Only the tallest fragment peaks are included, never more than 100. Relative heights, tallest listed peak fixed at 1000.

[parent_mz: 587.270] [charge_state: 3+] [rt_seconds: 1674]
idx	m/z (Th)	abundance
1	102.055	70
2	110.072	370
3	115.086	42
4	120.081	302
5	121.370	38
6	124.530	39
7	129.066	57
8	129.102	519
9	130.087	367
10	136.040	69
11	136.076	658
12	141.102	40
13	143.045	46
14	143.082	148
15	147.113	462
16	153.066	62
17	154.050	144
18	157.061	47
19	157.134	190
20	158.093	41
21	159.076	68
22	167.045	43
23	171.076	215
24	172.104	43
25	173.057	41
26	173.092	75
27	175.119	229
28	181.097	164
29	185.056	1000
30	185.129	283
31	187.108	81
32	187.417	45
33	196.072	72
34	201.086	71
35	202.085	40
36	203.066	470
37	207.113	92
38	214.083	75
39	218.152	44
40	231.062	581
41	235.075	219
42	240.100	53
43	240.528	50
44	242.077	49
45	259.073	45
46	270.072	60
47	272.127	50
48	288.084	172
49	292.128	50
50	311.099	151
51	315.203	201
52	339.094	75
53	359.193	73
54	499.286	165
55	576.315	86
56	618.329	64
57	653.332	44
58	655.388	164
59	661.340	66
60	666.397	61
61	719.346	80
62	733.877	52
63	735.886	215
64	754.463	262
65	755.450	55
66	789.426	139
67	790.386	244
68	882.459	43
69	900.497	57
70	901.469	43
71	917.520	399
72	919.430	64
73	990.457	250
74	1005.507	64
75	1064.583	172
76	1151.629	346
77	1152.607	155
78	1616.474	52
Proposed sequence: DDGSSM(+15.99)SFYVRPSPAK (almost certain, 99%)
Mods: oxidation on M6 | Calculated monoisotopic mass: 1758.7883 Da | Taxon: Homo sapiens | Neutral mass: 1758.788 Da | Residues whose order the peaks leave open: S4-M6, P12-S13
Assigned peaks: Imm-F 120.081 | y1-H2O+ 129.102 | y1-NH3+ 130.087 | Imm-Y 136.076 | y1+ 147.113 | int. DG 173.057 | a2+ 203.066 | y2+ 218.152 | b2+ 231.062 | int. SM(+15.99) 235.075 | b3-H2O+ 270.072 | b3+ 288.084 | y3+ 315.203 | y5+ 499.286 | y10++ 576.315 | y6+ 655.388 | y7+ 754.463 | y8-NH3+ 900.497 | y8+ 917.520 | y9+ 1064.583 | y10+ 1151.629

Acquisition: The sample is from Homo sapiens. For digestion, trypsin was used. Fragmentation used: HCD.